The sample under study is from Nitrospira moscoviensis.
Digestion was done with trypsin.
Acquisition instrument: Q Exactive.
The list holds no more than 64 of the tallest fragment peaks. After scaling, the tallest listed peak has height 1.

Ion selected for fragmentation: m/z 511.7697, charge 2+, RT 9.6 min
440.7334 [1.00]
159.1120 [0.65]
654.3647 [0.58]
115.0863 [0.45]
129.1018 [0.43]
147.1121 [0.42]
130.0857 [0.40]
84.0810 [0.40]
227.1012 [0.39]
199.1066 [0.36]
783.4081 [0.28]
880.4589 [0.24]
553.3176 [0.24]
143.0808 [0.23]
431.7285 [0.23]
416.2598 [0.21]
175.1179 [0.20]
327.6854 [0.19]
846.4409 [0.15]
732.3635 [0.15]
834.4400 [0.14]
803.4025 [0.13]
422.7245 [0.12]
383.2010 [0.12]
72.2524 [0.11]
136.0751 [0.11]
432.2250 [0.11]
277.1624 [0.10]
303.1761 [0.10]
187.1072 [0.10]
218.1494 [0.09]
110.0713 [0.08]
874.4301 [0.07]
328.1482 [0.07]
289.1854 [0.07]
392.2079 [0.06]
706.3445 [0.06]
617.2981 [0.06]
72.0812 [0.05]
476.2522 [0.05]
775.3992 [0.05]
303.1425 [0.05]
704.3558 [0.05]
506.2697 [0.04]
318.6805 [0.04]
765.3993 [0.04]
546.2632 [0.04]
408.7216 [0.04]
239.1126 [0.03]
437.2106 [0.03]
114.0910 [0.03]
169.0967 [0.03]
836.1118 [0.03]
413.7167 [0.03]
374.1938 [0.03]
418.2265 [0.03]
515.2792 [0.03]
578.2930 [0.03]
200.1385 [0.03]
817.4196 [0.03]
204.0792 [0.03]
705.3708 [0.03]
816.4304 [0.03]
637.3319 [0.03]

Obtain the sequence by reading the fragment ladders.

A neutral mass of 1021.525 Da follows from the precursor at m/z 511.7697 with charge 2+.

The y-ion series, read from the C-terminus, with a start of 19.018 (water plus a proton):
y1 175.1179: +156.1001 = R
y2 303.1761: +128.0582 = Q
y3 416.2598: +113.0837 = L/I
y4 553.3176: +137.0578 = H
y5 654.3647: +101.0471 = T
y6 783.4081: +129.0434 = E
y7 880.4589: +97.0508 = P
MH+ exceeds the last y ion by 142.07, corresponding to tentatively A + A

These steps get as far as <gap 142.07>PETHLQR, leaving the gaps open. Mass does not tell L from I, so L stands for either.

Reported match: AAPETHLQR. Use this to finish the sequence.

- AA: calculated 142.074, observed 142.07
The whole peptide comes to 1021.530 Da, against 1021.525 measured.

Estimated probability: 99%
Annotated peaks:
immonium H 110.0713
a2 115.0863
b2 143.0808
AP internal 169.0967
y1 175.1179
PE-CO internal 199.1066
PE internal 227.1012
TH internal 239.1126
y4^2+ 277.1624
y2 303.1761
y5-H2O^2+ 318.6805
y5^2+ 327.6854
PET internal 328.1482
y6-H2O^2+ 383.2010
y6^2+ 392.2079
y3 416.2598
y7-H2O^2+ 431.7285
y7^2+ 440.7334
y8^2+ 476.2522
y4 553.3176
PETHL internal 578.2930
y5 654.3647
PETHLQ internal 706.3445
y6-H2O 765.3993
y6 783.4081
y7 880.4589